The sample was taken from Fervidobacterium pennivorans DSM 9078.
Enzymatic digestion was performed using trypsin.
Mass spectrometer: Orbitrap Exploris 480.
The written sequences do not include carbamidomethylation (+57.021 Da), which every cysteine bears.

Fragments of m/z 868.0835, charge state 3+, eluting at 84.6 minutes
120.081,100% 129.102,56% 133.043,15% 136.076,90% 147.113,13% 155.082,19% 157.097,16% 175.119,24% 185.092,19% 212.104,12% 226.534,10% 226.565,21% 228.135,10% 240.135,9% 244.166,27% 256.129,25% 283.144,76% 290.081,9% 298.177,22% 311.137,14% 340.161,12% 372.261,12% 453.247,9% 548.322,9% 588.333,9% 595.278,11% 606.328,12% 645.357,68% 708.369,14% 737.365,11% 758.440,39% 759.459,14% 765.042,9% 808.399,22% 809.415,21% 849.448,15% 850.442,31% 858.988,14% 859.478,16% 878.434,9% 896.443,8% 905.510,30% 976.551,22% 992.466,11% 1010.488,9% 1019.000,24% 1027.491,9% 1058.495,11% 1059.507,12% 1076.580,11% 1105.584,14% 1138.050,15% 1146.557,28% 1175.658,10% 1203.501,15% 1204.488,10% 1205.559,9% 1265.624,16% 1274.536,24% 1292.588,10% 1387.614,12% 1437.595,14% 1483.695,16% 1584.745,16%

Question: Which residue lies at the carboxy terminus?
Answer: Residue: lysine (K).

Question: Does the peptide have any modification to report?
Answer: No modification to report.

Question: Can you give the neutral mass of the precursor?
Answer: The value is 2601.229 Da, the product of (m/z − 1.00728) and 3.

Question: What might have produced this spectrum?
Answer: FYPGTPNQLTSMCEAFLGSEKPK
Estimated confidence: very strong, 99%

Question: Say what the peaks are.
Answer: imm F 120.081, y1-H2O 129.102, imm C(cam) 133.043, imm Y 136.076, y1 147.113, int. PG 155.082, int. PN 212.104, y2 244.166, int. PGT 256.129, a2 283.144, int. CE 290.081, b2 311.137, int. PNQ 340.161, y3 372.261, int. PNQL 453.247, y5 588.333, y6 645.357, y7 758.440, y8 905.510, y9 976.551, y18-NH3++ 1010.488, y18++ 1019.000, y10 1105.584, y21-NH3++ 1138.050, y21++ 1146.557, y11 1265.624, y13 1483.695, y14 1584.745

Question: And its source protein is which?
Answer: MEMO1 family protein Ferpe_1677 (Ferpe_1677, H9UDZ2), residues 11 to 33.

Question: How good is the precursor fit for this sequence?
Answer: The theoretical value, m/z 868.0821, yields a relative error of +1.7 ppm.